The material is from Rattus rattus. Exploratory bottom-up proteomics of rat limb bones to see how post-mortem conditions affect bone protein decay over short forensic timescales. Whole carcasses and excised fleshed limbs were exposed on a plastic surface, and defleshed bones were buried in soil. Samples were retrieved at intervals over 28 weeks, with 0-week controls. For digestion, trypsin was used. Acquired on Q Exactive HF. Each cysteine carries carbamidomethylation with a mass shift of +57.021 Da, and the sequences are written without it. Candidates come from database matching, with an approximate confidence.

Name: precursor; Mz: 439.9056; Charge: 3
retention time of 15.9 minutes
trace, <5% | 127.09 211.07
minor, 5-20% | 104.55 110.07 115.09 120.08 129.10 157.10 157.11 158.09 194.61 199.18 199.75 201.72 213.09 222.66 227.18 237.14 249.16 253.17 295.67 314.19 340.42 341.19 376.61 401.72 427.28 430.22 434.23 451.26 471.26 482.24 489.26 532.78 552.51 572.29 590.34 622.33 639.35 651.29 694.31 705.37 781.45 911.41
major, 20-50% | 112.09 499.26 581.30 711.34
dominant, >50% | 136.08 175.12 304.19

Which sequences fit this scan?
RPSTGPDYLRR, near certain

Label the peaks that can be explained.
304.19: y4²⁺ | 175.12: y1 | 136.08: Imm-Y | 112.09: Imm-R-NH3 | 581.30: y10²⁺ | 711.34: b7 | 499.26: b5 | 157.11: y1-H2O | 705.37: y5-NH3 | 694.31: b7-NH3 | 427.28: y3-NH3 | 434.23: parent-NH3³⁺ | 237.14: b2-NH3 | 314.19: y2-NH3 | 482.24: b5-NH3 | 590.34: y4-NH3 | 158.09: y1-NH3 | 430.22: y7-NH3²⁺ | 489.26: y8²⁺ | 295.67: y4-NH3²⁺ | 471.26: a5 | 401.72: y6-NH3²⁺ | 341.19: b3 | 532.78: y9²⁺ | 222.66: y3²⁺ | 213.09: internal-PD

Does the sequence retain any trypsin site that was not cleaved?
The chain stayed uncut after R10, which makes 1.